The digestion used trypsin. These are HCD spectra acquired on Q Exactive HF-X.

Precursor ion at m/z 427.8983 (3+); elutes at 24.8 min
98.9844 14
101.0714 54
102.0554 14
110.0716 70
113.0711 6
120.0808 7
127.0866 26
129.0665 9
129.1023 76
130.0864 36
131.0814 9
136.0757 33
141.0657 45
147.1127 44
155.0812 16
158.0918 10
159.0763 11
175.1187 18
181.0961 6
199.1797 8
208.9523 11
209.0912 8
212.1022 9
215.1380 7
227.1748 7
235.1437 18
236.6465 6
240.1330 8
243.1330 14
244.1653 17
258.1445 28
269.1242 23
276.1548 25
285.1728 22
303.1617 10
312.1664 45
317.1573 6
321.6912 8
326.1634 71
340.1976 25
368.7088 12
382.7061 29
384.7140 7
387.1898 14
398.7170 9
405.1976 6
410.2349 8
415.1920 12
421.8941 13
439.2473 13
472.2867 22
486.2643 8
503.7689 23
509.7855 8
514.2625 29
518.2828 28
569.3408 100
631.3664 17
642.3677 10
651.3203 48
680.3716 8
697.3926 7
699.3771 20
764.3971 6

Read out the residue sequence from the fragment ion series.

The neutral mass calculated from the precursor m/z 427.8983 and charge 3+ is 1280.673 Da.

The y ions, taken from the C-terminus, build up from water plus a proton (19.018):
y1 147.1127: +128.0949 = K
y2 276.1548: +129.0421 = E
y3 405.1976: +129.0428 = E
y4 518.2828: +113.0852 = L/I
y5 631.3664: +113.0836 = L/I
Delta (MH+ - last y): 650.31 = residues left unassigned

From the N-terminus, the b series, with one proton (1.007) as its origin:
b(n) 415.1920: +414.1847 = residues left unassigned
b(n) 514.2625: +99.0705 = V
b(n) 651.3203: +137.0578 = H
b(n) 764.3971: +113.0768 = L/I

That gives (414.1847 Da)VHLLEEK; these steps do not settle the rest. L is written for L/I.

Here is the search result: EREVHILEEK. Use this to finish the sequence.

- ERE: calculated 414.186, observed 414.1847
Peptide mass: 1280.672 Da (calculated).

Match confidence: 99%
Peak annotations: a1 at 102.0554, Imm-H at 110.0716, y1-H2O at 129.1023, y1-NH3 at 130.0864, y1 at 147.1127, internal-IL-CO at 199.1797, internal-LE-CO at 215.1380, internal-IL at 227.1748, internal-LE at 243.1330, y2-H2O at 258.1445, b2-NH3 at 269.1242, y2 at 276.1548, b5-H2O(2+) at 317.1573, b5(2+) at 326.1634, b6(2+) at 382.7061, y6(2+) at 384.7140, y3-H2O at 387.1898, y3 at 405.1976, b3 at 415.1920, prec-H2O(3+) at 421.8941, b7(2+) at 439.2473, a4 at 486.2643, b8(2+) at 503.7689, b4 at 514.2625, y4 at 518.2828, y5 at 631.3664, b5 at 651.3203, b6 at 764.3971